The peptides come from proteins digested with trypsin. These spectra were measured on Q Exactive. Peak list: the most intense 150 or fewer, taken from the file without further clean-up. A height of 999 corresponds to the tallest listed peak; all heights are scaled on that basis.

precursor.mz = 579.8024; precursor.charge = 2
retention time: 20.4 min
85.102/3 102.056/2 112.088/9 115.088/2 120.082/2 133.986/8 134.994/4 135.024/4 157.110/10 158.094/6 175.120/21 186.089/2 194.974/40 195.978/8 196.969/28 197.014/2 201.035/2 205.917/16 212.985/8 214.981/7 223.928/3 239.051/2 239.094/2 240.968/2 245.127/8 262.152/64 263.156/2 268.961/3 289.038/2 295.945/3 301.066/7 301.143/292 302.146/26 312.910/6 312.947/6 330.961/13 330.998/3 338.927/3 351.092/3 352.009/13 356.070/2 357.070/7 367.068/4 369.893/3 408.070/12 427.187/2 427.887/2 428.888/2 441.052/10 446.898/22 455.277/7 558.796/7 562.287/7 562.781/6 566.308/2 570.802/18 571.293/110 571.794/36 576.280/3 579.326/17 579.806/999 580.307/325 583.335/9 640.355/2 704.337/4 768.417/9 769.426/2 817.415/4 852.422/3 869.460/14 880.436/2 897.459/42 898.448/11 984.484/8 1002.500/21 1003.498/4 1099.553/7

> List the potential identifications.
RGQIQGQESR
Assignment confidence: secure, 99%
Competing matches: none found

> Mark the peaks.
102.06 is E immonium | 112.09 is R-NH3 immonium | 157.11 is y1-H2O | 158.09 is y1-NH3 | 175.12 is y1 | 245.13 is y2-NH3 | 262.15 is y2 | 263.16 is y2 isotope | 455.28 is b4 | 566.31 is b5-NH3 | 570.80 is p-H2O²⁺ | 571.29 is p-NH3²⁺ | 571.79 is p-NH3²⁺ isotope | 576.28 is y5 | 579.81 is p²⁺ | 580.31 is p²⁺ isotope | 583.34 is b5 | 640.36 is b6 | 704.34 is y6 | 768.42 is b7 | 769.43 is b7 isotope | 817.42 is y7 | 869.46 is a8 | 880.44 is b8-NH3 | 897.46 is b8 | 984.48 is b9 | 1002.50 is y9 | 1003.50 is y9 isotope

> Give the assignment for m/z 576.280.
Peak at m/z 576.280, assigned y5: the last 5 residues (GQESR), charge 1+.